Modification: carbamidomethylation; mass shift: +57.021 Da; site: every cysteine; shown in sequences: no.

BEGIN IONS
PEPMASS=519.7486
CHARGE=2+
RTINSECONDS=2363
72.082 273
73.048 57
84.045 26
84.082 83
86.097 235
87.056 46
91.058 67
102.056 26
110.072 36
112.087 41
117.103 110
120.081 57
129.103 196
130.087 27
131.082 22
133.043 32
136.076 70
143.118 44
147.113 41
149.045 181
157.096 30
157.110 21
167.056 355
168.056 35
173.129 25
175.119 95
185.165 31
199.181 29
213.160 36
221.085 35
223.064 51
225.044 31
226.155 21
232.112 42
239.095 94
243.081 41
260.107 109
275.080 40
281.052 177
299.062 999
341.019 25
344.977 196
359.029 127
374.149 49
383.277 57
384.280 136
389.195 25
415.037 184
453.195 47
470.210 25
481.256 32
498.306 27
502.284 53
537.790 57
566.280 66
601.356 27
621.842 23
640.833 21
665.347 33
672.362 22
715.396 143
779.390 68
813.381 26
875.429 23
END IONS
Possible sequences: {"VCNVLMM[Oxidation]R": "about even", "VCNVLM[Oxidation]MR": "about even"}
Too few site-determining ions to place the modification firmly.
Protein match: protochlorophyllide reductase (POR, D8LBZ8); Residues: 271-278; Taxon: Ectocarpus siliculosus; Measured neutral mass: 1037.483 Da
Annotated peaks, assuming the first: 72.082 [imm. V], 86.097 [imm. L/I], 87.056 [imm. N], 112.087 [imm. R-NH3], 133.043 [imm. C(cam)], 157.110 [y1-H2O], 175.119 [y1], 232.112 [a2], 260.107 [b2], 374.149 [b3], 389.195 [y3-CH4SO], 453.195 [y3], 470.210 [y7^2], 502.284 [y4-CH4SO], 566.280 [y4], 665.347 [y5], 715.396 [y6-CH4SO], 779.390 [y6]

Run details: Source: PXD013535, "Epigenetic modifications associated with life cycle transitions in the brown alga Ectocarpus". The sample under study is from Ectocarpus siliculosus. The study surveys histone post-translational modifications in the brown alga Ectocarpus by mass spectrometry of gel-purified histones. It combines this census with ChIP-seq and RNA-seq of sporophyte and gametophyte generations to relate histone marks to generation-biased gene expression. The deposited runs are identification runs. Conditions of this sample: strain: Ec32; material: histones from isolated nuclei; extract: acid-extracted histones, SDS-PAGE gel band, protease digest. Digestion: trypsin. For these measurements the instrument was Q Exactive HF-X and fragmentation was done by HCD.